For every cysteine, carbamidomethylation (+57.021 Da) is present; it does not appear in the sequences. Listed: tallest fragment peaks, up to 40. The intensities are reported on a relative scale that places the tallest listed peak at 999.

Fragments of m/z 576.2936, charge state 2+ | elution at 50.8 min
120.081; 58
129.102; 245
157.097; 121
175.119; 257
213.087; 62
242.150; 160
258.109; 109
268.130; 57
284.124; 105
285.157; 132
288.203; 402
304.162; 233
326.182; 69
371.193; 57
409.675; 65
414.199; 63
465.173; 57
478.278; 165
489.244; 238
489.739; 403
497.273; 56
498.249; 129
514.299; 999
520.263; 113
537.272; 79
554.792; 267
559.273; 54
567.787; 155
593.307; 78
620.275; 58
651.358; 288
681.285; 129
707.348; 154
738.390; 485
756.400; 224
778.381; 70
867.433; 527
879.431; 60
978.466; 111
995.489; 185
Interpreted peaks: [(175.119, "y1"), (288.203, "y2"), (514.299, "y4"), (651.358, "y5"), (326.182, "y5 2+"), (738.390, "y6"), (867.433, "y7"), (995.489, "y8"), (498.249, "y8 2+"), (157.097, "b1"), (285.157, "b2"), (414.199, "b3"), (497.273, "y4-NH3"), (978.466, "y8-NH3"), (489.739, "y8-NH3 2+"), (268.130, "b2-NH3"), (620.275, "b5-H2O"), (129.102, "a1"), (567.787, "p-NH3 2+"), (258.109, "int(QE)")]
Candidate: (+43.01)-IQESHPELR
Confidence: 99%
Could also be: nothing close
PTMs: carbamylation on the N-terminus | Elemental formula: C48H78N16O17 | Explained intensity: 67% | Backbone bonds with an ion: 7 of 8 | Protein: Sideroflexin-1 (SFXN1, Q9H9B4) | Position in protein: 306-314 | Observed mass: 1150.573 Da | Order taken from the database: P6-E7

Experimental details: Sample species: Homo sapiens. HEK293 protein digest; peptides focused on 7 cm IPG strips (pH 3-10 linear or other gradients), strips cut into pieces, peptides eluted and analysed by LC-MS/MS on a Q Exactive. The sample was digested using trypsin. Acquired with HCD fragmentation.